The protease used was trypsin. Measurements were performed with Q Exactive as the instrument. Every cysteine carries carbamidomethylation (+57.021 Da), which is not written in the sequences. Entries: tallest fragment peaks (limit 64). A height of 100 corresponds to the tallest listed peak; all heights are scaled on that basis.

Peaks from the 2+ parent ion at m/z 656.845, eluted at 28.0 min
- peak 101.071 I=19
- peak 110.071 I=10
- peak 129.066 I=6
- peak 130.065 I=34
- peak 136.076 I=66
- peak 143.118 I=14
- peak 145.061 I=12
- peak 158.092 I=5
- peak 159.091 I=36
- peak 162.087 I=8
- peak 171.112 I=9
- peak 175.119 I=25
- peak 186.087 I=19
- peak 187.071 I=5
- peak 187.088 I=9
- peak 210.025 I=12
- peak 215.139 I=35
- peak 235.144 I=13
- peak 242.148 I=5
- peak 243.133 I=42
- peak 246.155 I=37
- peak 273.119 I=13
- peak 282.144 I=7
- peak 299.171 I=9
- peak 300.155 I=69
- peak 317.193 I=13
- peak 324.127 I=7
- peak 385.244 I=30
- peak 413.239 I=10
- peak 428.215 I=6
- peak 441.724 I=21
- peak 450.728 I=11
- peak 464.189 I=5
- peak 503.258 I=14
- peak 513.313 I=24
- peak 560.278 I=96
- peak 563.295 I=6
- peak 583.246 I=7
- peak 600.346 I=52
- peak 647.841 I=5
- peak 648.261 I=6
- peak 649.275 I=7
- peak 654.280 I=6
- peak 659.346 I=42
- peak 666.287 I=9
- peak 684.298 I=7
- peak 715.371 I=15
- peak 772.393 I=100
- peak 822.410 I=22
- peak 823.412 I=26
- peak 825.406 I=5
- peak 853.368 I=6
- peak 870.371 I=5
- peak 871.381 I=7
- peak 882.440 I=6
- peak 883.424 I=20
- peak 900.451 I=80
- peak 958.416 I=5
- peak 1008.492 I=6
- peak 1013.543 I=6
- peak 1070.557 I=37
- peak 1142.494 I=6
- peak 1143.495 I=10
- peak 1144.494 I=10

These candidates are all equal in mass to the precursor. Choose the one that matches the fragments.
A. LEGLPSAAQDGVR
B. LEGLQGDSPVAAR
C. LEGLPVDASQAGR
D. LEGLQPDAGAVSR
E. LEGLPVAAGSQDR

LEGLQGDSPVAAR, choice B. Ion matches (b and y): 8 for A, 14 for B, 9 for C, 9 for D and 8 for E.

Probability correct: 99%
Marked peaks: imm(Q) 101.071 | internal-GL-CO 143.118 | y1-NH3 158.092 | internal-GL 171.112 | y1 175.119 | internal-QG 186.087 | internal-EG 187.071 | a2 215.139 | internal-LQ 242.148 | b2 243.133 | y2 246.155 | b3-H2O 282.144 | internal-GLQ 299.171 | b3 300.155 | y3 317.193 | a4 385.244 | b4 413.239 | internal-EGLQ 428.215 | y9-H2O++ 441.724 | y9++ 450.728 | y5 513.313 | y6 600.346 | precursor-H2O++ 647.841 | y7 715.371 | y8 772.393 | y9-H2O 882.440 | y9-NH3 883.424 | y9 900.451 | y10 1013.543 | y11 1070.557